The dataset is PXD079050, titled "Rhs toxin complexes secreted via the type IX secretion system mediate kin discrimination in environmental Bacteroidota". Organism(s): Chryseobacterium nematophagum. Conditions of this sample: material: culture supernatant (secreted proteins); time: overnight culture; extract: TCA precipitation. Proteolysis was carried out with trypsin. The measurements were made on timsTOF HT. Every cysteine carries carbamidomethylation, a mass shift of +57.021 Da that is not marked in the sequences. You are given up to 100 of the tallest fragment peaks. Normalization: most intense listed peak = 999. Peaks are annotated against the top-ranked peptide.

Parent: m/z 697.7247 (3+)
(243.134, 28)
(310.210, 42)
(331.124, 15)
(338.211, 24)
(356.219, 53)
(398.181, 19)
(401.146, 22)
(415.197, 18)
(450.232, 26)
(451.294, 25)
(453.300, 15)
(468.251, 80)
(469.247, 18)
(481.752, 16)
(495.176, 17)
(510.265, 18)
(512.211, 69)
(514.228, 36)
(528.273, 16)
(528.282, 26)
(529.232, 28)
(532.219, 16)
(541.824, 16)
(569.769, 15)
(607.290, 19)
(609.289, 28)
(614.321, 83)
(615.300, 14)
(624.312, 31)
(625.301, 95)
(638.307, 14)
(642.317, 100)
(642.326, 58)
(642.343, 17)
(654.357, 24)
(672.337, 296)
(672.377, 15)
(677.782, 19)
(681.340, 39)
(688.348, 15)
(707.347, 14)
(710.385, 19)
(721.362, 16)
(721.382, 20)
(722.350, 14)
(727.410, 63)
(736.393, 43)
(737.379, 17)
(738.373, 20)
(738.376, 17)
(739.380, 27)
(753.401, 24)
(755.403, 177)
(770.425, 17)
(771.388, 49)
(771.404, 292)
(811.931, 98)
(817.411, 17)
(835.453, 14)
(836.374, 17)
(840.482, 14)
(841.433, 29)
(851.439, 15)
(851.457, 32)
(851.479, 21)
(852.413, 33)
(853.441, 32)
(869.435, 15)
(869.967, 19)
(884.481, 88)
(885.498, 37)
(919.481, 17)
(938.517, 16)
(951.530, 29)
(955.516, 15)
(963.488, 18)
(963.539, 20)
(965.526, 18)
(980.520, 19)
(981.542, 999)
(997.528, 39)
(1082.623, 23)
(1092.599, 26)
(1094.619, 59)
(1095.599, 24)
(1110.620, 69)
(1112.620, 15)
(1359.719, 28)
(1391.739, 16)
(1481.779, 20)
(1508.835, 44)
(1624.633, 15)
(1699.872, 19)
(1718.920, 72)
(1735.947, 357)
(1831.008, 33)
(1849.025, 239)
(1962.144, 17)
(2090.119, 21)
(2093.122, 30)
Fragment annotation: {"468.251": "y4", "672.337": "y6", "771.404": "y7", "884.481": "y8", "981.542": "y9", "1094.619": "y10", "1508.835": "y14", "811.931": "y15 2+", "1735.947": "y16", "1849.025": "y17", "1962.144": "y18", "243.134": "b2", "356.219": "b3", "755.403": "b7", "869.435": "b8", "997.528": "b9", "1110.620": "b10", "450.232": "y4-H2O", "753.401": "y7-H2O", "963.539": "y9-H2O", "1718.920": "y16-NH3", "1831.008": "y17-H2O", "338.211": "b3-H2O", "451.294": "b4-H2O", "681.340": "b6-NH3", "737.379": "b7-H2O", "738.373": "b7-NH3", "851.439": "b8-H2O", "852.413": "b8-NH3", "980.520": "b9-NH3", "1092.599": "b10-H2O", "1082.623": "a10", "415.197": "internal-DGNK"}
Match: ELILNDGNKIPLVGFGTYK
Confidence: 99%
Other candidates: none found
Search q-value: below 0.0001
Neutral mass: 2090.152 Da
Stretches of unproven order: D6-G7, G14-F15, G16-K19